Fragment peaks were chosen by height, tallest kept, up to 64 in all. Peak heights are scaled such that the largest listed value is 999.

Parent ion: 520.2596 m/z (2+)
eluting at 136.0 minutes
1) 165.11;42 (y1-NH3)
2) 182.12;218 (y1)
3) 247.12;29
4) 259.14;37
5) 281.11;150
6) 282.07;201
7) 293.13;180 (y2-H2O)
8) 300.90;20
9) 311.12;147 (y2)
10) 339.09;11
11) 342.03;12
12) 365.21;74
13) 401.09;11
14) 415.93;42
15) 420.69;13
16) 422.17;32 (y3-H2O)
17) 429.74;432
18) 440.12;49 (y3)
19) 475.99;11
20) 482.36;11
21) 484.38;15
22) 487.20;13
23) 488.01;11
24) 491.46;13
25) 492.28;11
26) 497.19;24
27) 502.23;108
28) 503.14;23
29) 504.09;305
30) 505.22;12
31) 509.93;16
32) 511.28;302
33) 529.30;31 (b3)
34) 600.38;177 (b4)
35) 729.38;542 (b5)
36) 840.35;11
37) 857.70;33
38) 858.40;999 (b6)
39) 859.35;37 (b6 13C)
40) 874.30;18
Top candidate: [TMT6plex]-ADLAEEY
Estimated probability: 99%
Next best: nothing close
Theoretical neutral mass: 1038.5072 Da
Error: -2.5 ppm
Matched intensity: 55%
From protein: Ubiquitin-conjugating enzyme E2L 3 (Ube2l3, A0ABK0LLL1)
Organism: Rattus norvegicus
Precursor neutral mass: 1038.505 Da

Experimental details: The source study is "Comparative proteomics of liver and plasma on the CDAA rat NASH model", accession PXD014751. The sample material stems from Rattus norvegicus. Experimental condition: strain: Han Wistar (RjHan:WI); time: 12 weeks on diet; diet: CDAA and CSAA animals mixed in one TMT plex. The peptides come from proteins digested with trypsin. Spectra were recorded on Orbitrap Fusion Lumos using CID fragmentation. Fragment masses are of low resolution, good to about 0.5 m/z.